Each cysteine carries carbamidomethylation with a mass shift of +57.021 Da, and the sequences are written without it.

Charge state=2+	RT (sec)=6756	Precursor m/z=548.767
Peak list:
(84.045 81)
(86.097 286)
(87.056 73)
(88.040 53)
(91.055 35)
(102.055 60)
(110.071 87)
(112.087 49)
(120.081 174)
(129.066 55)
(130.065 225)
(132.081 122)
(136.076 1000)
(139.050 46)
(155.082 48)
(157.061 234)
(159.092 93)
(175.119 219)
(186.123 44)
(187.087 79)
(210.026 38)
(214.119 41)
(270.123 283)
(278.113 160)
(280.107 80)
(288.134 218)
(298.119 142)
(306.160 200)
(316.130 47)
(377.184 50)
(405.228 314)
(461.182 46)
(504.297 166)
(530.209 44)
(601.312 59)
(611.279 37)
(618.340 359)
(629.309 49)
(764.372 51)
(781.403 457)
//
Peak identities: 175.119: y1, 306.160: y2, 405.228: y3, 504.297: y4, 618.340: y5, 781.403: y6, 316.130: b2, 601.312: y5-NH3, 764.372: y6-NH3, 298.119: b2-H2O, 461.182: b3-H2O, 102.055: a1, 288.134: a2, 186.123: internal-NV-CO, 214.119: internal-NV, 278.113: internal-YN, 377.184: internal-YNV, 84.045: immonium E-H2O, 87.056: immonium N, 112.087: immonium R-NH3, 136.076: immonium Y, 159.092: immonium W
Hits: {"EWYNVVMR": "almost certain"}
PTMs: none
Molecular formula: C50H73N13O13S
Matched intensity: 67%
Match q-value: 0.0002
Protein: Uncharacterized protein (LtaPh_1612200, A0A640KCQ4)
Location: 348-355
Species: Leishmania tarentolae
Precursor neutral mass: 1095.519 Da

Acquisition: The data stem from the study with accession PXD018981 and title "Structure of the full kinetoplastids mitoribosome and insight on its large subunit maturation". Species listed for the study: Leishmania tarentolae and Trypanosoma cruzi cruzi. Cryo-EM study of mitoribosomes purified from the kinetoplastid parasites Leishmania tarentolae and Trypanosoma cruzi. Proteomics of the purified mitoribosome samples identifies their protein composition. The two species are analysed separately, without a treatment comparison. The protease here was trypsin. Spectra were acquired on Q Exactive.